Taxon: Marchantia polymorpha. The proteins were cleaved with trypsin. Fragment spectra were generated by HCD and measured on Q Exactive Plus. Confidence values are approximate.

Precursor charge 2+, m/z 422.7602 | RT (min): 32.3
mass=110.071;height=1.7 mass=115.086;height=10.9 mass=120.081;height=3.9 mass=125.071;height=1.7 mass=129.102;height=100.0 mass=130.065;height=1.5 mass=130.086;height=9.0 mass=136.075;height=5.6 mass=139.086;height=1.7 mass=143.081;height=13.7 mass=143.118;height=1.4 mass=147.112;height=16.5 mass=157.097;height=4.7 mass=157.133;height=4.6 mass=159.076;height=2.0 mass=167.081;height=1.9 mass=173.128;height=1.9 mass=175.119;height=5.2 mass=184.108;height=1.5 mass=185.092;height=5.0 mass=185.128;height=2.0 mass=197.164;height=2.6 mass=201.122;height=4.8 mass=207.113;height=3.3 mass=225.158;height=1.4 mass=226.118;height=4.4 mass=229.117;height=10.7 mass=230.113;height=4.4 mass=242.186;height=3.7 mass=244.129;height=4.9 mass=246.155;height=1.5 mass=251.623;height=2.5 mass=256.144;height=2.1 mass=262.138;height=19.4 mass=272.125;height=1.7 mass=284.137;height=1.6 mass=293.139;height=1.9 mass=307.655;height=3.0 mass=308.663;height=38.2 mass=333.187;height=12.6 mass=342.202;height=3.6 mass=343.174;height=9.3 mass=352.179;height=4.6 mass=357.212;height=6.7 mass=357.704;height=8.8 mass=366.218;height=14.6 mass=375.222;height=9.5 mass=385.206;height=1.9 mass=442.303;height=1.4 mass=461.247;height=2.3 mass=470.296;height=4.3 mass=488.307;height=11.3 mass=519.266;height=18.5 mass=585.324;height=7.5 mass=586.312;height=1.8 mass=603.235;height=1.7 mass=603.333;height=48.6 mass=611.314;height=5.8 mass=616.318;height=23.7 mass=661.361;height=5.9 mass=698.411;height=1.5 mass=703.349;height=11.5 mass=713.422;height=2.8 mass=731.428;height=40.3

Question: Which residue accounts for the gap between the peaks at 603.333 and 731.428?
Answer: Observed 128.095, residue mass 128.095, matched to lysine (K).

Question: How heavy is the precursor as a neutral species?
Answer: Using (m/z − 1.00728) × 2, the mass is 843.506 Da.

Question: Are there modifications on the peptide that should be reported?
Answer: None to report.

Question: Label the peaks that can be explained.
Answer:
y1 +K	147.112
y2 +D	262.138
y3 +L	375.222
y4 +L	488.307
y5 +D	603.333
y6 +K	731.428
y6++	366.218
b2 +IK	242.186
b3 +D	357.212
b4 +L	470.296
b6 +LD	698.411
y1-H2O	129.102
y1-NH3	130.086
y2-H2O	244.129
y5-H2O	585.324
y5-NH3	586.312
y6-H2O	713.422
y6-NH3++	357.704
b2-NH3	225.158
a4	442.303
internal-DLL	342.202

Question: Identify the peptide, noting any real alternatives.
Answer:
  IKDLLDK (98%)
Probably mixed in: AASPWSAR, 2+, precursor 423.22. Ions: b2 143.081, y1 175.119, b3 230.113, y2 246.155, y3 333.187, y4 519.266, y5 616.318, y6 703.349